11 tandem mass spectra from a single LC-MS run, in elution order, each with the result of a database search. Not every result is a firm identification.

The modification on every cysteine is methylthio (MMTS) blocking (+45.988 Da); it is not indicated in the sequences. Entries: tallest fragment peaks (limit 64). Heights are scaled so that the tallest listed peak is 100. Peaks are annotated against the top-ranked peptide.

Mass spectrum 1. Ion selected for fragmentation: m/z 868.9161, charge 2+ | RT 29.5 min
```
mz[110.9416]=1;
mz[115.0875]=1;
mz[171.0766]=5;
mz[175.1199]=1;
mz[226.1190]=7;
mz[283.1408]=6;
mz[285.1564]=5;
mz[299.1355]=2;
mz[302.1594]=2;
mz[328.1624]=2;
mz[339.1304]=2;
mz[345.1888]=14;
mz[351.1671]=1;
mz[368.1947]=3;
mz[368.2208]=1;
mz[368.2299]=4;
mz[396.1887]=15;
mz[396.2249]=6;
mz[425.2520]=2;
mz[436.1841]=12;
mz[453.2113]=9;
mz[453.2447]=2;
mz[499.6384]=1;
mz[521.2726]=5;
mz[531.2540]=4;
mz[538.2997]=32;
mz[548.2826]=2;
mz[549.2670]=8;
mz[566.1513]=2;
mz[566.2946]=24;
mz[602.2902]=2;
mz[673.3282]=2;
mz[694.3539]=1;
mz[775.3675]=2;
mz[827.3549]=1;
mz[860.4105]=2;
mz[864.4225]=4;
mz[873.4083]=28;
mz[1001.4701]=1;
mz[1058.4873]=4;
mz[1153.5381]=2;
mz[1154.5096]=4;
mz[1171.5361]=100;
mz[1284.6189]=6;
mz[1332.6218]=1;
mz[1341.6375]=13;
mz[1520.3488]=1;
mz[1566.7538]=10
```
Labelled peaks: no ion series assigned
Likeliest peptide: not identified

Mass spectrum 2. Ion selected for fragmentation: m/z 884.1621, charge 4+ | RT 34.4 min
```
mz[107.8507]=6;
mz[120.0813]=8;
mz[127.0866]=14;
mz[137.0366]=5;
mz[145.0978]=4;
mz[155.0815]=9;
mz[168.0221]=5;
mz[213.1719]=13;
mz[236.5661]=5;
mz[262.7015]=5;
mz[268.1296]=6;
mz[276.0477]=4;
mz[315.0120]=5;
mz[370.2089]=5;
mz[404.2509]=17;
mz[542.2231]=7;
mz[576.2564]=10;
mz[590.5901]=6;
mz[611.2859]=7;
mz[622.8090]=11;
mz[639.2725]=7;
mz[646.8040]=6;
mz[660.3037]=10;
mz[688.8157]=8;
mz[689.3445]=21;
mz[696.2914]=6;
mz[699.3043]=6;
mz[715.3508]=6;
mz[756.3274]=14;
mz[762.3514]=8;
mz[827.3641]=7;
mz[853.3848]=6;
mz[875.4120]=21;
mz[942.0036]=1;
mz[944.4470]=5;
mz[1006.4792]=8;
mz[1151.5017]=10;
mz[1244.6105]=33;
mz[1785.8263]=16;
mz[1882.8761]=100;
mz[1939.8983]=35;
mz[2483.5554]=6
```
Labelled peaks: y4 = 404.2509, y7 +P[Oxidation]GD = 689.3445, y9 +GE = 875.4120, y13 = 1244.6105, y13(2+) = 622.8090, y15(2+) +GQ = 715.3508, y19 = 1785.8263, y20 +P = 1882.8761, y21 +G = 1939.8983, b8 = 756.3274, b9 +A = 827.3641, b13 = 1151.5017, b13(2+) = 576.2564, b15(2+) +PA = 660.3037, b16(2+) +G = 688.8157, b17(2+) +F = 762.3514, int(GP-CO) = 127.0866, int(GP) = 155.0815, int(GPP[Oxidation]) = 268.1296, int(P[Oxidation]GAK) = 370.2089, int(P[Oxidation]GADGQ) = 542.2231, immonium F = 120.0813
Likeliest peptide: GAP[Oxidation]GDRGEAGPP[Oxidation]GPAGFAGPP[Oxidation]GADGQP[Oxidation]GAKGEP[Oxidation]GDTGVK
Assignment confidence: doubtful, 35%
Next best: none of these, leaning, 65%

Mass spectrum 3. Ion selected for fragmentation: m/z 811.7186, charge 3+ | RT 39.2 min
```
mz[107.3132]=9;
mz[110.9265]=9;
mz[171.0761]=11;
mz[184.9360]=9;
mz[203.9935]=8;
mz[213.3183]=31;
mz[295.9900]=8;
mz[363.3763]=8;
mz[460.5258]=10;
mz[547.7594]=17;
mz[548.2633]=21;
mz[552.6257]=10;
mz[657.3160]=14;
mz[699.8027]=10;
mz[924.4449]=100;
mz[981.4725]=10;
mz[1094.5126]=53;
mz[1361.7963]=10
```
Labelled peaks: y7 = 657.3160, y10 +PP[Oxidation]G = 924.4449, y11 +G = 981.4725, y12 +P[Oxidation] = 1094.5126, y12(2+) = 547.7594, int(P[Oxidation]G) = 171.0761, y12(2+)+i = 548.2633
Likeliest peptide: GEQGPP[Oxidation]GPTGFQGLP[Oxidation]GPP[Oxidation]GPP[Oxidation]GEGGK
Assignment confidence: doubtful, 30%
Next best: none of these, leaning, 70%

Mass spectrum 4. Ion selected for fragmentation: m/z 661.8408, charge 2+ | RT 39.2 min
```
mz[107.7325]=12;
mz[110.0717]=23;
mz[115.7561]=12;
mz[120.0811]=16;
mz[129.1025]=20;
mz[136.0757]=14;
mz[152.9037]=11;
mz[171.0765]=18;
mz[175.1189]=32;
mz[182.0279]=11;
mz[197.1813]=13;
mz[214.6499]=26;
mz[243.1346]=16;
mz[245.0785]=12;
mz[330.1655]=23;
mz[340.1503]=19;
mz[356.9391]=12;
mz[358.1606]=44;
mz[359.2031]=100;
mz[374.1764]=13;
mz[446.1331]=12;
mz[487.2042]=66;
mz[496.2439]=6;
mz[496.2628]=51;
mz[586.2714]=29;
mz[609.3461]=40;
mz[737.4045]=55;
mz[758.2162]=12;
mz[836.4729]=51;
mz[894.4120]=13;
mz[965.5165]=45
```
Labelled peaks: y1 +R = 175.1189, y3 +PS = 359.2031, y4 +H = 496.2628, y5 +I = 609.3461, y6 +Q = 737.4045, y7 +V = 836.4729, y8 +E = 965.5165, b2 +[Formyl]-ES = 245.0785, b3 +L = 358.1606, b4 +E = 487.2042, b5 +V = 586.2714, b3-H2O = 340.1503, a3 = 330.1655, int(LE) = 243.1346, immonium H = 110.0717
Likeliest peptide: [Formyl]-ESLEVQIHPSR
Assignment confidence: fairly confident, 90%
Error: +3.3 ppm
Protein's organism: Mus musculus

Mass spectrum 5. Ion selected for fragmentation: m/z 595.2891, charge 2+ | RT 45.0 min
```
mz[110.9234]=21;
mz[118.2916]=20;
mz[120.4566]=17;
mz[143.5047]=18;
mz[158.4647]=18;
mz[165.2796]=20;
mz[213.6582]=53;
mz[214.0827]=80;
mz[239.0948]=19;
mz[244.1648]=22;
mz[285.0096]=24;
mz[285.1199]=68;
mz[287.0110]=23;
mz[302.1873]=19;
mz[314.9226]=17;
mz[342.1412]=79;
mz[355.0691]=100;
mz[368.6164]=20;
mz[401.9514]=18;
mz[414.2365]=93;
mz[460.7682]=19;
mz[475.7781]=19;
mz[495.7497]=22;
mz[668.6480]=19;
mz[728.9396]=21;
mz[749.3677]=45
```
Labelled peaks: y2 +PK = 244.1648, y4 +P[Oxidation]G = 414.2365, y7 +MGF = 749.3677, b2 +[Formyl]-GQ = 214.0827, b3 +A = 285.1199, b4 +G = 342.1412
Likeliest peptide: [Formyl]-GQAGVMGFP[Oxidation]GPK
Assignment confidence: tentative, 40%
Next best: none of these, tentative, 60%

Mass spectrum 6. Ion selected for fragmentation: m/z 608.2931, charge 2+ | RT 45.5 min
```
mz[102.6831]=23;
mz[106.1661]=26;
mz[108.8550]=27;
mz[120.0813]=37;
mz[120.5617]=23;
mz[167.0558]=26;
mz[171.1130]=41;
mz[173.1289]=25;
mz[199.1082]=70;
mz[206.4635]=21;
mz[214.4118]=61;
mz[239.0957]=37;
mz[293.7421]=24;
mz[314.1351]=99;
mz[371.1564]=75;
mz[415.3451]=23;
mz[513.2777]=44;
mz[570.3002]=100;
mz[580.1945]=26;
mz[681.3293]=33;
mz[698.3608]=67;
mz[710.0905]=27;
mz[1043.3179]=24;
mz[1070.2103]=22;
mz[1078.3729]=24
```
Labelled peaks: y5 = 513.2777, y6 +G = 570.3002, y7 +Q = 698.3608, b2 +[Formyl]-GL = 199.1082, b3 +D = 314.1351, b4 +G = 371.1564, y7-NH3 = 681.3293, a2 = 171.1130, immonium F = 120.0813
Likeliest peptide: [Formyl]-GLDGFQGPSGPR
Assignment confidence: fairly confident, 90%
Error: +3.0 ppm
Protein's organism: Mus musculus

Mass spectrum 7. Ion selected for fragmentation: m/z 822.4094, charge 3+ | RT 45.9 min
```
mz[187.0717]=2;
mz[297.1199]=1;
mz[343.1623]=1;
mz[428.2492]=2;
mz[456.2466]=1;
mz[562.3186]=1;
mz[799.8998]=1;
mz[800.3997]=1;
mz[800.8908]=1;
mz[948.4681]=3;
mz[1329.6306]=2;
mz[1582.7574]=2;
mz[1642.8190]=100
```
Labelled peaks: no ion series assigned
Likeliest peptide: unknown

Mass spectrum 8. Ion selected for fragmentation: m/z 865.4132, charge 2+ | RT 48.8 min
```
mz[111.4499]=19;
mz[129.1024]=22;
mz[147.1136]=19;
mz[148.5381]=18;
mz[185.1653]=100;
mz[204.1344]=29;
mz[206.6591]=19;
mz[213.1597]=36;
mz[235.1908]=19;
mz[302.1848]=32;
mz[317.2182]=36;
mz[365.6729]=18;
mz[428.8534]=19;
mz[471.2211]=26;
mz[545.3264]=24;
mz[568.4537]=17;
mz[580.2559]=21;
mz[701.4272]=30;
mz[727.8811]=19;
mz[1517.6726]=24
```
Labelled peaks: y1 +K = 147.1136, y2 +G = 204.1344, y3 +I = 317.2182, y5 +LD = 545.3264, y7 +GV = 701.4272, y14 = 1517.6726, b2 +VI = 213.1597, y1-H2O = 129.1024, a2 = 185.1653
Likeliest peptide: VISN[Deamidated]NCTSYGVLDIGK
Assignment confidence: tentative, 55%
Next best: VISNN[Deamidated]CTSYGVLDIGK, doubtful, 30%; none of these, doubtful, 15%
Protein's organism: Mus musculus

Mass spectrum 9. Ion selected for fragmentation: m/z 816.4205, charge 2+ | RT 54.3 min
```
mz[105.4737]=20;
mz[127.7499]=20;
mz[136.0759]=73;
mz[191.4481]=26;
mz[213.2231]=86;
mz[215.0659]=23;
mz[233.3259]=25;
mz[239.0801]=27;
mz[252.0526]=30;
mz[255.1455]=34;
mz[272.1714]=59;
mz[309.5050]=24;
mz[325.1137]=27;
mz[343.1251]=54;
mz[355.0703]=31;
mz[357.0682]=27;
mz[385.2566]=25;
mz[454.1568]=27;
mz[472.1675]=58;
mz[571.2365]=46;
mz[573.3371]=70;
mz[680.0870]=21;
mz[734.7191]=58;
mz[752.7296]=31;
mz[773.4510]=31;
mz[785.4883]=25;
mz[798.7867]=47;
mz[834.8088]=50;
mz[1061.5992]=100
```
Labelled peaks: y2 +PR = 272.1714, y3 +L = 385.2566, y5 +TS = 573.3371, y7 +LV = 785.4883, y9 +EF = 1061.5992, b2 +[Formyl]-EG = 215.0659, b3 +Q = 343.1251, b4 +E = 472.1675, b5 +V = 571.2365, y2-NH3 = 255.1455, b3-H2O = 325.1137, b4-H2O = 454.1568
Likeliest peptide: [Formyl]-EGQEVEFLVTSLPR
Assignment confidence: fairly confident, 90%
Error: +3.8 ppm
Protein's organism: Mus musculus

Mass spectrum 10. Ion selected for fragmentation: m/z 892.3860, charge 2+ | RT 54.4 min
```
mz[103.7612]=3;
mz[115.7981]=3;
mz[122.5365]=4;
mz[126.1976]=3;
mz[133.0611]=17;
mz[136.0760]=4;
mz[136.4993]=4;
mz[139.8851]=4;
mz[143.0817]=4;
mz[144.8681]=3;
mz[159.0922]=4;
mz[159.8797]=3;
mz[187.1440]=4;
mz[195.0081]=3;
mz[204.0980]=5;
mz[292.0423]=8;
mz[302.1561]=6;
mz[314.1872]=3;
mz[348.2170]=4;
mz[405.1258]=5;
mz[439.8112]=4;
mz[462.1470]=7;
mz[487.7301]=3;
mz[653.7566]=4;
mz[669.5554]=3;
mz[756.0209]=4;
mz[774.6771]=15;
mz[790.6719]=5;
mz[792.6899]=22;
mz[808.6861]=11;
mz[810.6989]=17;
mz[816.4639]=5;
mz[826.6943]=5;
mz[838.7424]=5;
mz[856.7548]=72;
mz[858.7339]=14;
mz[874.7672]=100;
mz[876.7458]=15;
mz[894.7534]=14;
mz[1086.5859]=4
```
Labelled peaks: y8 = 816.4639, y12 = 1086.5859, b3 +[Formyl]-CGG = 292.0423, b4 +L = 405.1258, b5 +G = 462.1470
Likeliest peptide: [Formyl]-CGGLGCSGAAATADLALGR
Assignment confidence: tentative, 40%
Next best: none of these, tentative, 60%

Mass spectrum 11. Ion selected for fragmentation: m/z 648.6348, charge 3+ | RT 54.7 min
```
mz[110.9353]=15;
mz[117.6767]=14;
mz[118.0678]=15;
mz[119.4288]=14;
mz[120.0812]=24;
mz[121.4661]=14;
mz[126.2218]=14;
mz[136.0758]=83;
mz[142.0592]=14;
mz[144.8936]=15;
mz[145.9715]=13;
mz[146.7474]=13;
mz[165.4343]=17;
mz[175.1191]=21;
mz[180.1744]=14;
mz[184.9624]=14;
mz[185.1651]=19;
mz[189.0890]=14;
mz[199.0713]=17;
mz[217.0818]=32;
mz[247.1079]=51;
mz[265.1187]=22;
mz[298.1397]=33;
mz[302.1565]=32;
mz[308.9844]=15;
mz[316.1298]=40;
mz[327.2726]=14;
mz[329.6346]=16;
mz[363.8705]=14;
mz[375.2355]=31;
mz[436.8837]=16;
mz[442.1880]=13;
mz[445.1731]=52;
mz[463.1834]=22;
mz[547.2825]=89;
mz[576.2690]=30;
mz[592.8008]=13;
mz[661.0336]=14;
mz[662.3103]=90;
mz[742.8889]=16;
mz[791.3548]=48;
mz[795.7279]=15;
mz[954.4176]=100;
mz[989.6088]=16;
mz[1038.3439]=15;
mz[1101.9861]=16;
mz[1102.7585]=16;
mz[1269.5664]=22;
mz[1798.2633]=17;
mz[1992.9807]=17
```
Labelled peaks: y1 +R = 175.1191, y3 +SI = 375.2355, y5 +GD = 547.2825, y6 +D = 662.3103, y7 +E = 791.3548, y8 +Y = 954.4176, y11 +DTV = 1269.5664, b2 +[Formyl]-FA = 247.1079, b4 +SE = 463.1834, b5 +I = 576.2690, b3-H2O = 316.1298, b4-H2O = 445.1731, int(SE-CO) = 189.0890, int(SE-H2O) = 199.0713, int(SE) = 217.0818, immonium F = 120.0812, immonium Y = 136.0758
Likeliest peptide: [Formyl]-FASEIVDTVYEDGDSIR
Assignment confidence: fairly confident, 85%
Next best: none of these, doubtful, 15%
Error: +1.5 ppm
Protein's organism: Mus musculus

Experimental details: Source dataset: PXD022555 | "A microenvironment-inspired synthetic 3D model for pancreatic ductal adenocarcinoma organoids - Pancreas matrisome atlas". Source species: Mus musculus. The sample: strain: C57BL/6; material: pancreas; health: normal; extract: extracellular matrix proteins. The proteins had been digested by trypsin. Acquisition instrument: Q Exactive HF-X.